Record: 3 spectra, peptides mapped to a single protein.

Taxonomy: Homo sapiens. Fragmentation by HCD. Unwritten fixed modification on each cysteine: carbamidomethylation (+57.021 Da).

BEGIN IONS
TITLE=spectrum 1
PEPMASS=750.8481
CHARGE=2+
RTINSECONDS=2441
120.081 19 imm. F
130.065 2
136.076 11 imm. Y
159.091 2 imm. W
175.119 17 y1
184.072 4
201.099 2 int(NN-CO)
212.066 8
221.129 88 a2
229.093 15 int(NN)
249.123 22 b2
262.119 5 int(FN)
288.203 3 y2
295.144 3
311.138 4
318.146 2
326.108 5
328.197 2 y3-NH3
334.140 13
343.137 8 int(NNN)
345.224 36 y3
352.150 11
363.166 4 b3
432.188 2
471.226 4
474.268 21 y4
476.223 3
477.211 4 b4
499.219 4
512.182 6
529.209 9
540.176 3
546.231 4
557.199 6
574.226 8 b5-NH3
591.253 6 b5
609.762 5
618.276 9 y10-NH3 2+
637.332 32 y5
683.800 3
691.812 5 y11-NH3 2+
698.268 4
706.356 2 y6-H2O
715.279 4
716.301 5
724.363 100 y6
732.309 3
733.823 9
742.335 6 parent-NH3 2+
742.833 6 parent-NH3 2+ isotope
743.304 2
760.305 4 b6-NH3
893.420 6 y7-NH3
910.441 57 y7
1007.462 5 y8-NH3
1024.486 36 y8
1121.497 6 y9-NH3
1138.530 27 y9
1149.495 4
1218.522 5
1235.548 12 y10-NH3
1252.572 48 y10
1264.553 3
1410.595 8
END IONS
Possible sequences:
1. TFNNNWSYEGLR - 99%

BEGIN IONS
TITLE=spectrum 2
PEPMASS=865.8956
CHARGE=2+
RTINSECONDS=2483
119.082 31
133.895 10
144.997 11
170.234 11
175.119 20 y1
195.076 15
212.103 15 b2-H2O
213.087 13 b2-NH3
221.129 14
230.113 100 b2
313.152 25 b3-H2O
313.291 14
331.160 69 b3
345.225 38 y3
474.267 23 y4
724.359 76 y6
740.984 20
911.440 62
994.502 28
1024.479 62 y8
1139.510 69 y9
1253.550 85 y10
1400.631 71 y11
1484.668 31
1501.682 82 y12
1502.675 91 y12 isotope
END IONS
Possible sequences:
1. TQTFNN(deam)NWSYEGLR - 98%

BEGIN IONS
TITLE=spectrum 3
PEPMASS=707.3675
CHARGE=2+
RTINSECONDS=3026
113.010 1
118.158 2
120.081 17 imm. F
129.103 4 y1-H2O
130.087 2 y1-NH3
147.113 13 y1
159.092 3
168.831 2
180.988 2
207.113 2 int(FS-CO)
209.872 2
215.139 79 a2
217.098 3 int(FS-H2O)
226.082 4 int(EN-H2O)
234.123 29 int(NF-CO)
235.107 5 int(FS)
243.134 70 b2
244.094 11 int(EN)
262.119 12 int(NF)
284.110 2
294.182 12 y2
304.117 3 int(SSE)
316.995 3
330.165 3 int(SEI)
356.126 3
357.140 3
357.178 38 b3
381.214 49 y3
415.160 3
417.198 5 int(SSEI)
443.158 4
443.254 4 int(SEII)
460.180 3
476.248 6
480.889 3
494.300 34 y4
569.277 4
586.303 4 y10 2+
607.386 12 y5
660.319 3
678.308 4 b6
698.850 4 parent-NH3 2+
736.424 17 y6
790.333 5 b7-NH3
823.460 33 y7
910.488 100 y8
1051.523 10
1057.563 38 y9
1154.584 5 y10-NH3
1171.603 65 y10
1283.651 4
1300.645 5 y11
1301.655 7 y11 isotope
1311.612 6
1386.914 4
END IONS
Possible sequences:
1. LENFSSEIISFK - 99%

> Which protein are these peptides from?
Fasciculation and elongation protein zeta-1 (FEZ1, Q99689).

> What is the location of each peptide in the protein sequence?
LENFSSEIISFK (46-57), TQTFNNNWSYEGLR (212-225), TFNNNWSYEGLR (214-225).

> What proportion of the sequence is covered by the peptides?
Together they cover 26 out of 392 residues (7%).